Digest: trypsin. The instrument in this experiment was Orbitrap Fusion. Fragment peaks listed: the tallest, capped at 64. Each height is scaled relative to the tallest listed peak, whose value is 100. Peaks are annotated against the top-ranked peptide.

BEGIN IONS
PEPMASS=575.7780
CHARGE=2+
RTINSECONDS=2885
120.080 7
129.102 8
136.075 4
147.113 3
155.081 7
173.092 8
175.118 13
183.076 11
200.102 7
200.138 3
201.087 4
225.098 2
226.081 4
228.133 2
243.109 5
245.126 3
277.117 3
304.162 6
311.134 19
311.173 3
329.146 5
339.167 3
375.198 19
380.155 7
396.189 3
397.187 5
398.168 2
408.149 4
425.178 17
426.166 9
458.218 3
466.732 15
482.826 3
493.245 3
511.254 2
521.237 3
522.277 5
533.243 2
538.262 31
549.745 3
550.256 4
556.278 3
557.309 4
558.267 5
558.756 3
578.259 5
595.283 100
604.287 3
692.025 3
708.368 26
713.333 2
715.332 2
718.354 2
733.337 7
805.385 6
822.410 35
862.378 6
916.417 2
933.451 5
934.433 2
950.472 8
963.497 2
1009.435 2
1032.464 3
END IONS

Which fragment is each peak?
ion	m/z
y1	175.12
y2	304.16
y3	375.20
y4	538.26
y5	595.28
y6	708.37
y7	822.41
y8	950.47
y9++	511.25
b2	201.09
b3	329.15
b5	556.28
y4-NH3	521.24
y5-NH3	578.26
y7-NH3	805.39
y8-NH3	933.45
y8-H2O++	466.73
b2-H2O	183.08
b3-H2O	311.13
b4-H2O	425.18
b4-NH3	426.17
a2	173.09
internal-AQ	200.10
internal-NL-CO	200.14
internal-NL	228.13
internal-QN	243.11
imm Y	136.08

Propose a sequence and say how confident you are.
  EAQNLGYAER (prob. 99%)